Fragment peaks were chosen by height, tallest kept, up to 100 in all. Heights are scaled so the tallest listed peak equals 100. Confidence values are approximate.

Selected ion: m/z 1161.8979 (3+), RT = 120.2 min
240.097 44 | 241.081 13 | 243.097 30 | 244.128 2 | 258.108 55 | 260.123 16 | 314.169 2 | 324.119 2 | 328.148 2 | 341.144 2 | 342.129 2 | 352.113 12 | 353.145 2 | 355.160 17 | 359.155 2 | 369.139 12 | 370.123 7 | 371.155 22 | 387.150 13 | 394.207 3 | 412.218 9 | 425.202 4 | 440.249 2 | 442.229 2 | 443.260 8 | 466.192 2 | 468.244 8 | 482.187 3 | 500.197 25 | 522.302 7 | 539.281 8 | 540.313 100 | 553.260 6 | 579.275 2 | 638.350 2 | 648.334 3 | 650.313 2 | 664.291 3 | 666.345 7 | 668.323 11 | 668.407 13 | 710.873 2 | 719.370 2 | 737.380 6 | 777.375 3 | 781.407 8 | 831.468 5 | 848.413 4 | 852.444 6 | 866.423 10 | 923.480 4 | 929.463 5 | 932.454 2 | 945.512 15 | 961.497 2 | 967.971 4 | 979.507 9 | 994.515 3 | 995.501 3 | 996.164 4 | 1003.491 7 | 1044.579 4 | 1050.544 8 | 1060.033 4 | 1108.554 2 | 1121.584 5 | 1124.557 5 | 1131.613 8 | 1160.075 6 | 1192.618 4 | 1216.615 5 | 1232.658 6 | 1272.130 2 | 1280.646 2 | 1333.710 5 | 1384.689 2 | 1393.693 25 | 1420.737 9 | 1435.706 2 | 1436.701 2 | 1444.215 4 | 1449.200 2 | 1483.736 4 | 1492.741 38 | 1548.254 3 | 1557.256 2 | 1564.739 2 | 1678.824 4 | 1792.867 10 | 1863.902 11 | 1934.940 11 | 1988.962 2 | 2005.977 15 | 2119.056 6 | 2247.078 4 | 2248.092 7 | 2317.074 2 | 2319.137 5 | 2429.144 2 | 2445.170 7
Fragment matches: y4 443.260 | y5 +P 540.313 | y6 +K 668.407 | y7 +Y 831.468 | y8 +N 945.512 | y9 +V 1044.579 | y10 +S 1131.613 | y11 +T 1232.658 | y12 +T 1333.710 | y13 +S 1420.737 | y13++ 710.873 | y15 +EE 1678.824 | y16 +N 1792.867 | y17 +A 1863.902 | y17++ 932.454 | y18 +A 1934.940 | y18++ 967.971 | y19 +A 2005.977 | y19++ 1003.491 | y20 +I 2119.056 | y20++ 1060.033 | y21 +E 2248.092 | y21++ 1124.557 | y22 +A 2319.137 | y22++ 1160.075 | y23++ +L 1216.615 | y24++ +Q 1280.646 | y26++ +PE 1393.693 | y27++ +T 1444.215 | y28++ +P 1492.741 | y29++ +E 1557.256 | b2 +(+42.01)-AE 243.097 | b3 +Q 371.155 | b4 +E 500.197 | y19-NH3 1988.962 | y24-NH3++ 1272.130 | y26-H2O++ 1384.689 | y27-NH3++ 1435.706 | y28-H2O++ 1483.736 | y29-H2O++ 1548.254 | b3-H2O 353.145 | b4-H2O 482.187 | internal-EQ-H2O 240.097 | internal-EQ 258.108 | internal-LAE 314.169 | internal-EPT 328.148 | internal-QEP 355.160 | internal-EQE-H2O 369.139 | internal-EQE 387.150 | internal-PPAQ 394.207 | internal-EPTP 425.202 | internal-EQLA 442.229 | internal-PEQL 468.244 | internal-PEQLA 539.281 | internal-PTPEQ 553.260 | internal-PTPEQL 666.345 | internal-PEQLAE 668.323
Putative peptide: (+42.01)-AEQEPTPEQLAEIAAANEESTTSVNYKPPAQK
Assignment confidence: 99%
Backbone bonds with an ion: 25 of 31; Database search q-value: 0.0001; Source protein: Rho GDP-dissociation inhibitor 1 (ARHGDIA, A0A671YPH1); Taxon: Sparus aurata; Observed mass: 3482.672 Da; Order not shown by the fragments: A1-E2, P7-E8, P29-K32

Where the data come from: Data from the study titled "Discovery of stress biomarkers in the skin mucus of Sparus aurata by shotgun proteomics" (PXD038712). Sample species: Sparus aurata. Sample details: material: skin mucus; treatment: hypoxia. Proteins were proteolysed with trypsin. Measurements were performed with Q Exactive as the instrument.